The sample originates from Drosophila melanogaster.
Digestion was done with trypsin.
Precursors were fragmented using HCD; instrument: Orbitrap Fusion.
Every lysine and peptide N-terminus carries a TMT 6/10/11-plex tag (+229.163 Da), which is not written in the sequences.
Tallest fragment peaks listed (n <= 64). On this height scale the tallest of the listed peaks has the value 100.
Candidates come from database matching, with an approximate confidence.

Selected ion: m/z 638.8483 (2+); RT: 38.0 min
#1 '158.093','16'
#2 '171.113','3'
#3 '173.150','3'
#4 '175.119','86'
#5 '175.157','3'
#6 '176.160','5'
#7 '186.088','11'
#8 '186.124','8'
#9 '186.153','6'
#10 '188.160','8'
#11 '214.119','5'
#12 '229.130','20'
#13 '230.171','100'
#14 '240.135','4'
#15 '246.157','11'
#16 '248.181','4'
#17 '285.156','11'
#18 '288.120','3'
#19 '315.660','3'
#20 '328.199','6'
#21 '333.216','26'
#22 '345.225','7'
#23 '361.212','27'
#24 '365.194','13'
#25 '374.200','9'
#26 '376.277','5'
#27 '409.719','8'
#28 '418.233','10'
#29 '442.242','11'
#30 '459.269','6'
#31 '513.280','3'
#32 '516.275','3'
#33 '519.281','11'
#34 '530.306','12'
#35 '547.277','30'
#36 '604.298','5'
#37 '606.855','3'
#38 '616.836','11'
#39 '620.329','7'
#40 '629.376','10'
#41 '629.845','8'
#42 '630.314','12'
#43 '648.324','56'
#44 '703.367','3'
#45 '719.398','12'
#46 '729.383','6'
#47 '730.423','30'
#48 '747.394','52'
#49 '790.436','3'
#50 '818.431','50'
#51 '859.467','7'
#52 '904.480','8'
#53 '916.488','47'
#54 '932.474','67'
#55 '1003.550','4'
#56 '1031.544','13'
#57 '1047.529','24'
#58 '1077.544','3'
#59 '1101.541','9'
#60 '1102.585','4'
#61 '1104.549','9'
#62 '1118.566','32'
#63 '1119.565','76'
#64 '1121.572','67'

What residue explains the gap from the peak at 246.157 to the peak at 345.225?
Difference 99.068, in line with valine (V) (residue mass 99.068).

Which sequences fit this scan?
1) MGETVANVAR (99%)

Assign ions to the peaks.
m/z 158.093: y1-NH3
m/z 171.113: int. VA
m/z 175.119: y1
m/z 186.088: int. AN
m/z 186.124: int. NV-CO
m/z 214.119: int. NV
m/z 229.130: y2-NH3
m/z 230.171: tag ion
m/z 246.157: y2
m/z 285.156: int. VAN
m/z 288.120: int. GET
m/z 328.199: y3-NH3
m/z 333.216: a1
m/z 345.225: y3
m/z 361.212: b1
m/z 418.233: b2
m/z 442.242: y4-NH3
m/z 459.269: y4
m/z 513.280: y5-NH3
m/z 519.281: a3
m/z 530.306: y5
m/z 547.277: b3
m/z 620.329: a4
m/z 629.376: y6
m/z 629.845: p-H2O 2+
m/z 630.314: b4-H2O
m/z 648.324: b4
m/z 719.398: a5
m/z 729.383: b5-H2O
m/z 730.423: y7
m/z 747.394: b5
m/z 790.436: a6
m/z 818.431: b6
m/z 859.467: y8
m/z 904.480: a7
m/z 916.488: y9
m/z 932.474: b7
m/z 1003.550: a8
m/z 1031.544: b8
m/z 1102.585: b9

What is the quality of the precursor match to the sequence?
The error is +1.0 ppm relative to the theoretical m/z of 638.8477.

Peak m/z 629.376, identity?
Assignment for m/z 629.376: y6, i.e. the last 6 residues (VANVAR), charge 1+.

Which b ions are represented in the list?
b1, b2, b3, b4, b5, b6, b7, b8 and b9.

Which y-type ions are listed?
y1, y2, y3, y4, y5, y6, y7, y8 and y9.